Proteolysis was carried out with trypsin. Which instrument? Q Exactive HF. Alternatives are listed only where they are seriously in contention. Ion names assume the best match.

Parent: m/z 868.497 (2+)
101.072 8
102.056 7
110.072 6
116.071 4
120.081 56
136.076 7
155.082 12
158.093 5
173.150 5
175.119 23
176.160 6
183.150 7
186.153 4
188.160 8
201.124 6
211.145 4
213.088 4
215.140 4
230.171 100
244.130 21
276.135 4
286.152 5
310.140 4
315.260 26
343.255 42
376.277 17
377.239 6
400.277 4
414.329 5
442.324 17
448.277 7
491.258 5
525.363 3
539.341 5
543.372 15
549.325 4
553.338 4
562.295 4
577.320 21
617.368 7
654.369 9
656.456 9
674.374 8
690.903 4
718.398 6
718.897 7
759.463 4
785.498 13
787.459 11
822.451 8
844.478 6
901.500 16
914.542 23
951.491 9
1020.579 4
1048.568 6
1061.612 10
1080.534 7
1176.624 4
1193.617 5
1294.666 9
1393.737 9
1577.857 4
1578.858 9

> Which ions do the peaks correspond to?
101.07 → Q immonium
102.06 → E immonium
120.08 → F immonium
158.09 → y1-17
175.12 → y1
201.12 → VT internal
215.14 → TL internal
230.17 → whole tag
286.15 → y2-17
315.26 → a1
343.26 → b1
414.33 → a2
442.32 → b2
491.26 → y4
525.36 → b3-18
543.37 → b3
562.30 → y5
656.46 → b4
785.50 → b5
822.45 → y7
914.54 → b6
951.49 → y8
1061.61 → b7
1080.53 → y9
1193.62 → y10
1294.67 → y11
1393.74 → y12

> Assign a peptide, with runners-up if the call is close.
[+229.1629]-LVTLEEFLASTQR
P(correct): 99%

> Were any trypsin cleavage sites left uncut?
None were missed.

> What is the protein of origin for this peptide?
Nucleobindin-1 (Nucb1, Q02819), residues 310 to 322.

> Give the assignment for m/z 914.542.
m/z: 914.542 | Ion: b6 | Description: the first 6 residues (LVTLEE), charge 1+

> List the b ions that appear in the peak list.
b1, b2, b3, b4, b5, b6 and b7.